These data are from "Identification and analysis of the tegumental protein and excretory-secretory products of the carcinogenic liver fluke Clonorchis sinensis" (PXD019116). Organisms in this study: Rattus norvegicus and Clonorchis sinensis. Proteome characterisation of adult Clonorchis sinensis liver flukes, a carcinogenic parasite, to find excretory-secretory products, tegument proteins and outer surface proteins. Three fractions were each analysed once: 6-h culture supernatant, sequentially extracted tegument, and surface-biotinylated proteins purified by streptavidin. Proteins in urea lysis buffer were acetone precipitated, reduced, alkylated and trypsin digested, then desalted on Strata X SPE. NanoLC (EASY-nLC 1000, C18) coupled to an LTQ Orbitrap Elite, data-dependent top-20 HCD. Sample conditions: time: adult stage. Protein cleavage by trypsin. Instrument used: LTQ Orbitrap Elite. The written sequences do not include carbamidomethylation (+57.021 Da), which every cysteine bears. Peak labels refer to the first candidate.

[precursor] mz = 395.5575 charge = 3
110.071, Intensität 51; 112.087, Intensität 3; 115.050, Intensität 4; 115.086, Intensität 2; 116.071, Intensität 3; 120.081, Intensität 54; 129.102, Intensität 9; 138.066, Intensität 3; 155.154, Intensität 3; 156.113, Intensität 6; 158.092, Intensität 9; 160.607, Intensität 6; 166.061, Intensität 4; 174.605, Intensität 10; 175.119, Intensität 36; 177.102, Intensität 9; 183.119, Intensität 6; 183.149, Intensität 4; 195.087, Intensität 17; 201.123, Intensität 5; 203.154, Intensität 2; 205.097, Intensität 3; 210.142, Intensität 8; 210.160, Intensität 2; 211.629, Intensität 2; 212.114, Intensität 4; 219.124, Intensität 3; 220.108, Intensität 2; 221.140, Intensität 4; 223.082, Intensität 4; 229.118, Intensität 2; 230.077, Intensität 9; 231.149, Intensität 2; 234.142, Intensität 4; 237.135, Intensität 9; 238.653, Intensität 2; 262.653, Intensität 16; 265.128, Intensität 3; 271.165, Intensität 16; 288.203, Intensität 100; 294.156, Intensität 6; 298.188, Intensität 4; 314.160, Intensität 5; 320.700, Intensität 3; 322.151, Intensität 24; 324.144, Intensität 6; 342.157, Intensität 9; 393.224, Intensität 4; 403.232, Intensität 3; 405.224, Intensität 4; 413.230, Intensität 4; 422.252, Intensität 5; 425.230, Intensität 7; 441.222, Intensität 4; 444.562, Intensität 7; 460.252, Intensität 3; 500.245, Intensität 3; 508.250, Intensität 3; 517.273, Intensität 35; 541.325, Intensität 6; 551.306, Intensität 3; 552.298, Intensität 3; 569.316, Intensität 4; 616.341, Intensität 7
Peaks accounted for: 175.119 [y1+], 288.203 [y2+], 403.232 [y3+], 460.252 [y4+], 517.273 [y5+], 616.341 [y6+], 183.119 [b3++], 422.252 [b4+], 211.629 [b4++], 569.316 [b5+], 158.092 [y1-NH3+], 500.245 [y5-NH3+], 210.160 [b2-H2O+], 174.605 [b3-NH3++], 405.224 [b4-NH3+], 551.306 [b5-H2O+], 552.298 [b5-NH3+], 541.325 [a5+], 115.050 [int(GG)], 177.102 [int(GF-CO)], 195.087 [int(HG)], 201.123 [int(DI-CO)], 205.097 [int(GF)], 229.118 [int(DI)], 230.077 [int(GGD)], 237.135 [int(VH)], 294.156 [int(VHG)], 342.157 [int(HGF)], 441.222 [int(VHGF)], 110.071 [H immonium], 112.087 [R-NH3 immonium], 120.081 [F immonium]
First choice: KVHGFVGGDIR
Estimated confidence: 0.99
Elemental formula: C53H85N17O14
Theoretical neutral mass: 1183.6462 Da
Error: +3.8 ppm
Matched intensity: 71%
Backbone bonds with an ion: 8 of 10
Measured neutral mass: 1183.651 Da
Stretches of unproven order: K1-H3